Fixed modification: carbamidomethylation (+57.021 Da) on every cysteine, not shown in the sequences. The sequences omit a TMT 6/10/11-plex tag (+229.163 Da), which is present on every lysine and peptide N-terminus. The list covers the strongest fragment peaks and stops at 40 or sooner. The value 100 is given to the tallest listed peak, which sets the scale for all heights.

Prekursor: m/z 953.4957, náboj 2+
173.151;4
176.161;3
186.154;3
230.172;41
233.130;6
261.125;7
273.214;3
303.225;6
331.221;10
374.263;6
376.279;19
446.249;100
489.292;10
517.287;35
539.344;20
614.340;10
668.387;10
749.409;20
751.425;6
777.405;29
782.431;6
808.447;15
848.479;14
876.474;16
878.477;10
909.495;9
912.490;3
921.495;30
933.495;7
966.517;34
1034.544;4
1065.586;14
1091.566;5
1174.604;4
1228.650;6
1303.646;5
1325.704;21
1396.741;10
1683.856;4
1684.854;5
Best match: TDAPYVGTGM[Oxidation]EYK (0.99)
Modified residues: oxidation on M10
Calculated monoisotopic mass: 1904.9596 Da
Intensity explained: 91%
Backbone bonds with an ion: 12 of 12
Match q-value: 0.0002
Organism: Desulfitobacterium hafniense
Peak labels:
whole tag 230.172
internal PY-28 233.130
internal PY 261.125
a1 303.225
b1 331.221
y1 376.279
b2 446.249
a3 489.292
b3 517.287
y2 539.344
b4 614.340
y3 668.387
a5 749.409
y4-64 751.425
b5 777.405
y5-64 808.447
a6 848.479
b6 876.474
y6-64 909.495
precursor-64^2 921.495
b7 933.495
y7-64 966.517
b8 1034.544
y8-64 1065.586
b9 1091.566
b10-64 1174.604
y9-64 1228.650
b11-64 1303.646
y10-64 1325.704
y11-64 1396.741

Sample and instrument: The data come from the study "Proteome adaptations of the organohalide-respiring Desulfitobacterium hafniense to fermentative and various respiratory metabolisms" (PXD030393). The sample material stems from Desulfitobacterium hafniense DCB-2. Recorded for this sample: strain: DCB-2; material: cells; extract: OFF-Gel peptide fraction; fraction: 01. Protein cleavage by trypsin. MS2 spectra: HCD, acquired on Orbitrap Fusion Lumos.